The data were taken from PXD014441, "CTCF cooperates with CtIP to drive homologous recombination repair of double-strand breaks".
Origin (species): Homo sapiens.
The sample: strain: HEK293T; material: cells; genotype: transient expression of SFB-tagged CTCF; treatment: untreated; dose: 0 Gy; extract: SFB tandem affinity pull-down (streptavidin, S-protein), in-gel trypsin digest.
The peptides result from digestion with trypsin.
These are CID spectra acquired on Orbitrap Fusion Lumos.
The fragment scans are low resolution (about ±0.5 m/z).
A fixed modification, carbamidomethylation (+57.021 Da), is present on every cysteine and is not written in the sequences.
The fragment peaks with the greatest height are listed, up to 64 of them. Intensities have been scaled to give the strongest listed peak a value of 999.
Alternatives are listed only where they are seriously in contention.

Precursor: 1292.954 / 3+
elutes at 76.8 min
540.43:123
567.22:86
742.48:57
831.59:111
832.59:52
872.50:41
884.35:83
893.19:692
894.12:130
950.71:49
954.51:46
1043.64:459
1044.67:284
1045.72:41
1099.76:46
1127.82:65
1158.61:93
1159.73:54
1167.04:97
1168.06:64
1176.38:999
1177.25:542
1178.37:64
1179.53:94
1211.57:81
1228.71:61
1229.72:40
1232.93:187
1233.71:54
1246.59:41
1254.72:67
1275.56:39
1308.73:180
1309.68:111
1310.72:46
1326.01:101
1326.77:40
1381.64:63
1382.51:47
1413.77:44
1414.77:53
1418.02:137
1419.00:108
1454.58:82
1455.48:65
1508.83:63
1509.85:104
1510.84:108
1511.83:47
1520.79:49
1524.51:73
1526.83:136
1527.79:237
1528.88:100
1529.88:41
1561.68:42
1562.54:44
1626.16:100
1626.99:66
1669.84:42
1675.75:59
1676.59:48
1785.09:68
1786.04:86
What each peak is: y5 = 540.43, y7 +YQ = 831.59, y9 +PD = 1043.64, y10 +D = 1158.61, y12 +QK = 1414.77, y15 +PSW = 1785.09, y15²⁺ = 893.19, y16²⁺ +D = 950.71, y19²⁺ +PQE = 1127.82, y20²⁺ +P = 1176.38, y21²⁺ +L = 1232.93, y23²⁺ +GE = 1326.01, y23³⁺ = 884.35, y25²⁺ +EQ = 1454.58, y26²⁺ +L = 1510.84, y28²⁺ +ET = 1626.16, y31³⁺ +GEV = 1179.53, b14 = 1413.77, b15 +L = 1526.83, b26²⁺ = 1418.02, y20-H2O²⁺ = 1167.04, b15-H2O = 1508.83, b15-NH3 = 1509.85, y7 isotope = 832.59, y9 isotope = 1044.67, y10 isotope = 1159.73, y15 isotope = 1786.04
Top hit: VGANGEVETLEQGELPPQEDPSWQKDPDYQPPAKK - 0.99
Modifications: none
Matched intensity: 60%
Cleavages seen: 15 of 34
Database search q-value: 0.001
Source protein: Transcriptional repressor CTCF (CTCF, P49711)
Position in protein: 169-203
Residues whose order the peaks leave open: V1-N4, G5-V7, E8-T9, E11-Q12, G13-E14, P17-E19, P21-W23, Q24-K25, P27-D28, Y29-Q30, P31-K35